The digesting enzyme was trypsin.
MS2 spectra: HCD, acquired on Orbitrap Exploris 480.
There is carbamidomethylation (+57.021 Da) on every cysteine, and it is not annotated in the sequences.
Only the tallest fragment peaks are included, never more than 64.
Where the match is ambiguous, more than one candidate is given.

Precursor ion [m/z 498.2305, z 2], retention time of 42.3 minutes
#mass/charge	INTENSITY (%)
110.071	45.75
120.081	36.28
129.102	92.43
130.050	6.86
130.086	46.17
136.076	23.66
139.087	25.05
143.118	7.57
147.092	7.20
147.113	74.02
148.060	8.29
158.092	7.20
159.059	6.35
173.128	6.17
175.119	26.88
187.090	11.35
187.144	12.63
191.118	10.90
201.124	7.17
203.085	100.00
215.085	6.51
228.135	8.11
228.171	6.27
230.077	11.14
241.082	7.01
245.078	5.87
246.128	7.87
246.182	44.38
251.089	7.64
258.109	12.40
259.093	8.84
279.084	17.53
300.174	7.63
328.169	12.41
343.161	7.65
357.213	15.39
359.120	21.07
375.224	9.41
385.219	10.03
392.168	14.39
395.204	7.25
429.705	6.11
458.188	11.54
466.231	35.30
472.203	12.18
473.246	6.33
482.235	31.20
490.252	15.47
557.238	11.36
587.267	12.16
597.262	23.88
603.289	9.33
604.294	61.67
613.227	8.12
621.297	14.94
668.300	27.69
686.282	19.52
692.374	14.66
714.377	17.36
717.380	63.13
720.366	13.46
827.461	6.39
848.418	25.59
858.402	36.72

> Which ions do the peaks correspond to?
- 147.113: y1
- 246.182: y2
- 375.224: y3
- 490.252: y4
- 604.294: y5
- 717.380: y6
- 848.418: y7
- 279.084: b2
- 392.168: b3
- 129.102: y1-H2O
- 130.086: y1-NH3
- 228.171: y2-H2O
- 357.213: y3-H2O
- 587.267: y5-NH3
- 215.085: b2-CH4SO
- 328.169: b3-CH4SO
- 557.238: b5-CH4SO
- 686.282: b6-CH4SO
- 251.089: a2
- 466.231: precursor-CH4SO^2
- 343.161: internal IND
- 359.120: internal NDE
- 458.188: internal NDEV
- 472.203: internal INDE

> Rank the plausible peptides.
- M(+15.99)MINDEVK	firm
Probably co-isolated: KLAQESGIADSGYR, charge 3, m/z 498.92; its peaks: y1 175.119, y3 395.204, y4 482.235, y5 597.262, y6 668.300, b7 714.377, b8 827.461